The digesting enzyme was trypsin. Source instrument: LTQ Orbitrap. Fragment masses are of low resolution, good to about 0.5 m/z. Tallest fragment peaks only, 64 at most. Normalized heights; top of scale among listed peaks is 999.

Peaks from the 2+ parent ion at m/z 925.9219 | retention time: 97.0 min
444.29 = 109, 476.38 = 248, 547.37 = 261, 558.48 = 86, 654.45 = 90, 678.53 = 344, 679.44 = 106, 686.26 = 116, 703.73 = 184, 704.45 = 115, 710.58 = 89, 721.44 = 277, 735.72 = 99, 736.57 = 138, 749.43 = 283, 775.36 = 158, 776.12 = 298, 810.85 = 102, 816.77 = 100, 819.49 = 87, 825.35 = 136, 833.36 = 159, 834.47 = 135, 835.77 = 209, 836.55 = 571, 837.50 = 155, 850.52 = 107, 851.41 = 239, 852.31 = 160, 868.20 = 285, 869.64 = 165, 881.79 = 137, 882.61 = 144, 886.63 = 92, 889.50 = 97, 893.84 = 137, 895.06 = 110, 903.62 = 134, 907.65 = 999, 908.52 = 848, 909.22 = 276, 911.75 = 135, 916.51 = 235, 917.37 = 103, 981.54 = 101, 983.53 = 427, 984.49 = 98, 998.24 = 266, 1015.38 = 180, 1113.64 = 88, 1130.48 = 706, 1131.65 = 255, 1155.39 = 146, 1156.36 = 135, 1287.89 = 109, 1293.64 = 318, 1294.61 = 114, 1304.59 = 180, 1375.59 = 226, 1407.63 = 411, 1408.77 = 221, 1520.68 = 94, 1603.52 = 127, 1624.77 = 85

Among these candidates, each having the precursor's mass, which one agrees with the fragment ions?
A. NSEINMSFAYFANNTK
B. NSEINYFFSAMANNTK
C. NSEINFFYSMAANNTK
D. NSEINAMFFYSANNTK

NSEINYFFSAMANNTK, listed as B. Looking at matched b and y ions, we get 13 for A, 20 for B, 16 for C and 13 for D.

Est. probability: 0.99
Peaks accounted for: b4 at 444.29; y4 at 476.38; y5 at 547.37; b5 at 558.48; y6 at 678.53; y6 M+1 at 679.44; b6-NH3 or y12++ at 704.45; b6 at 721.44; y7 at 749.43; y8-NH3 at 819.49; y8 at 836.55; y8 M+1 at 837.50; b7-H2O at 850.52; b7-NH3 at 851.41; b7-NH3 M+1 at 852.31; y9 at 983.53; y9 M+1 at 984.49; b8 at 1015.38; y10-NH3 at 1113.64; y10 at 1130.48; y10 M+1 at 1131.65; y11 at 1293.64; y11 M+1 at 1294.61; b11 at 1304.59; b12 at 1375.59; y12 at 1407.63; y12 M+1 at 1408.77; y13 at 1520.68